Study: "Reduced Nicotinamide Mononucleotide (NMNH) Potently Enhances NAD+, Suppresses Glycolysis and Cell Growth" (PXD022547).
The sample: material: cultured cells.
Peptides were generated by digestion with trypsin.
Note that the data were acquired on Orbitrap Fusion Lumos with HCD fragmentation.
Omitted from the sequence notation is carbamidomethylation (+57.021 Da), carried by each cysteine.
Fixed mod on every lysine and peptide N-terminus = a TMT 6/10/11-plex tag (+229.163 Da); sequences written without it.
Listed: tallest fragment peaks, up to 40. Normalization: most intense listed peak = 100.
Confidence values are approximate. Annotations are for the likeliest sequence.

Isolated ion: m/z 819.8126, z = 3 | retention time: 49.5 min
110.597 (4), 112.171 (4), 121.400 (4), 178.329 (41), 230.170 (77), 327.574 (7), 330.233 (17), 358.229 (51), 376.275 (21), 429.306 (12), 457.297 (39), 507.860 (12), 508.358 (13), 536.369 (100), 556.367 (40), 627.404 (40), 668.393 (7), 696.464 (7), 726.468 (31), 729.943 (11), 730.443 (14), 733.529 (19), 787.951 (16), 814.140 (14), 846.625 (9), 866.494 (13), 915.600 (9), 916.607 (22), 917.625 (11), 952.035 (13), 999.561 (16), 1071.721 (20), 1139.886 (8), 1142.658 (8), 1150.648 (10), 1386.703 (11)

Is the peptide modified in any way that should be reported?
No modification to report.

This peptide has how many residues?
Residue count: 18.

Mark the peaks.
| m/z | ion |
|---|---|
| 376.275 | y1 +K |
| 733.529 | y2 +K |
| 846.625 | y3 +L |
| 507.860 | y5^2 +PA |
| 1071.721 | y6 +G |
| 536.369 | y6^2 |
| 729.943 | y10^2 |
| 866.494 | y13^2 +TGD |
| 358.229 | b1 +Q |
| 457.297 | b2 +V |
| 556.367 | b3 +V |
| 627.404 | b4 +A |
| 726.468 | b5 +V |
| 999.561 | b8 +TGD |
| 1386.703 | b12 |
| 330.233 | a1 |
| 429.306 | a2 |
| 814.140 | p-17^3 |
| 230.170 | whole tag |
| 508.358 | y5^2 M+1 |
| 730.443 | y10^2 M+1 |

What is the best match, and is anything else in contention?
1. QVVAVTGDGTNDGPALKK 99%

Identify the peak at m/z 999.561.
Ion b8 is the peak at m/z 999.561: the first 8 residues (QVVAVTGD), charge 1+.

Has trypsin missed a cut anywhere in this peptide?
Total missed: 1 (after K17).